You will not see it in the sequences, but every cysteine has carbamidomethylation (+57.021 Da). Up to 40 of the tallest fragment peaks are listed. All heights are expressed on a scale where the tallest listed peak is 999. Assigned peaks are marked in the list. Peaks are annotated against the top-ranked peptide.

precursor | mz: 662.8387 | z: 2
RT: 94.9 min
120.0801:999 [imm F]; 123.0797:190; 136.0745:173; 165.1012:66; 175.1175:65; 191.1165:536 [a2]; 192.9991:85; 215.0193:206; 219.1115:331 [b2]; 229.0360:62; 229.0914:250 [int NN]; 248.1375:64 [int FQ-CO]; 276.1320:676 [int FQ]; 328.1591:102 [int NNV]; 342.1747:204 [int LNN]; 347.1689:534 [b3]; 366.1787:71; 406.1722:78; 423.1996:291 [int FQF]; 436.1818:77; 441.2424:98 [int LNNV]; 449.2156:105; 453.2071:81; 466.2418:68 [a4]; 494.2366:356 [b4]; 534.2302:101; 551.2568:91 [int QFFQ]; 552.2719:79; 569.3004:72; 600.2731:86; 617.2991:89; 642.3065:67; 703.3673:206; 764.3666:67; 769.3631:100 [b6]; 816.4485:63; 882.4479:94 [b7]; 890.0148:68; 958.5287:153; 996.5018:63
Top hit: AFQFFQLNNVP
Chance of being right: 0.99
PTMs: none | Formula: C64H89N15O16 | Precursor mass error: +1.3 ppm | Cleavages seen: 5 of 10 | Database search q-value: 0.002 | Protein: Dolichyl-diphosphooligosaccharide--protein glycosyltransferase subunit 3 (OST3, P48439) | Protein positions: 123-133 | Neutral mass: 1323.663 Da | Termini: one end was not made by the enzyme

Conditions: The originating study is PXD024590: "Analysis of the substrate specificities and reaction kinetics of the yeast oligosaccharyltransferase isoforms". organism=Saccharomyces cerevisiae. Conditions of this sample: strain: BY4742 derivative; material: purified oligosaccharyltransferase complex; genotype: OST3 complex only (ost6 deletion, OST3 overexpression, OST4-1D4 tag); extract: tryptic peptides, EndoH deglycosylated. Digestion of the proteins employed trypsin. Acquired on Q Exactive with HCD.